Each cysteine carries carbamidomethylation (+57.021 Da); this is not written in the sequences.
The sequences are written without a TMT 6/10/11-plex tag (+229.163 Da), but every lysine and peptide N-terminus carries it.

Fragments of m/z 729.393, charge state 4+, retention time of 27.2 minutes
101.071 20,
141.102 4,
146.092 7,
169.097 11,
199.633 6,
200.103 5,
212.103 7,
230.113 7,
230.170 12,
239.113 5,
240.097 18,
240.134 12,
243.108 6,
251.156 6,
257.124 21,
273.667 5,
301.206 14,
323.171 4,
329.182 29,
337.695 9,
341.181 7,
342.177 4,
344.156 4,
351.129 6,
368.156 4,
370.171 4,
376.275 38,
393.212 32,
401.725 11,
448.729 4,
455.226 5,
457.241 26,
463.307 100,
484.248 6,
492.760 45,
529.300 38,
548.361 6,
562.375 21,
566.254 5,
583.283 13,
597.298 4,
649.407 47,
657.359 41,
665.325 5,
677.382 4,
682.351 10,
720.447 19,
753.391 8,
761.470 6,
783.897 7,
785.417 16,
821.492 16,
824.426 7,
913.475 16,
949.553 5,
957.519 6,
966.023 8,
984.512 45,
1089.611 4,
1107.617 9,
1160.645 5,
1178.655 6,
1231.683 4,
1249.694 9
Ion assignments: 376.275 y1 +K, 463.307 y2 +S, 562.375 y3 +V, 649.407 y4 +S, 720.447 y5 +A, 821.492 y6 +T, 949.553 y7 +Q, 1107.617 y9 +GT, 1178.655 y10 +A, 1249.694 y11 +A, 966.023 y18^2+, 301.206 b1 +A, 529.300 b3 +PM, 657.359 b4 +Q, 785.417 b5 +Q, 913.475 b6 +Q, 984.512 b7 +A, 1089.611 y9-18, 1160.645 y10-18, 1231.683 y11-18, 141.102 int AP-28, 169.097 int AP, 200.103 int QA, 212.103 int TQ-18, 230.113 int TQ, 240.134 int APA, 243.108 int NQ, 257.124 int QQ, 341.181 int PAAT, 342.177 int NQV, 344.156 int TNQ, 455.226 int PAATN, 583.283 int PAATNQ, 101.071 imm Q, 230.170 cleaved tag
Interpretation: APMQQQAPAATNQVAAGTQTASVSK 0.99
Chemical formula: C117[13C]8H210N34[15N]2O41S; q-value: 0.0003; Organism: Oceanidesulfovibrio marinus; Precursor neutral mass: 2913.543 Da; Stretches of unproven order: P2-M3, P8-V14, G17-T18

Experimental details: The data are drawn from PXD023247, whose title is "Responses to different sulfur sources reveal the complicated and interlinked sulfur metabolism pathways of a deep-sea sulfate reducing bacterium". Sample origin: Oceanidesulfovibrio marinus. The proteins had been digested by trypsin. Setup: Q Exactive Plus, HCD.